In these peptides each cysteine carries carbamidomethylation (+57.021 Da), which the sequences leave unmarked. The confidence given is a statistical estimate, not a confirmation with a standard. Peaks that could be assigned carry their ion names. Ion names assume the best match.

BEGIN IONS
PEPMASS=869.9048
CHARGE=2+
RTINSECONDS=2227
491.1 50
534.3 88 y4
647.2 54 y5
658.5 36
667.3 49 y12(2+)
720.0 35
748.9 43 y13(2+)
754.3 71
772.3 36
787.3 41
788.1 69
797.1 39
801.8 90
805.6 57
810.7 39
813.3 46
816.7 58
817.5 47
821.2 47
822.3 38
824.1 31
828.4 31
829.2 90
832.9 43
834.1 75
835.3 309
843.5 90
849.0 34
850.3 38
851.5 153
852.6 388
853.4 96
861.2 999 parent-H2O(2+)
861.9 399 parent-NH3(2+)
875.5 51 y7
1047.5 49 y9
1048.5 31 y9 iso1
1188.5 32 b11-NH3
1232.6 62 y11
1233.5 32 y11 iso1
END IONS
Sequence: QNYTGQGDDLIYHSK, probability 99%
Modified residues: none
Molecular formula: C75H111N21O27
Cleavages seen: 7 of 14
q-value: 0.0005

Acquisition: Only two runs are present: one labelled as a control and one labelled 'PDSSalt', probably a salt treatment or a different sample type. Enzyme: trypsin. Dissociation method: CID. Fragment tolerance: 0.5 m/z.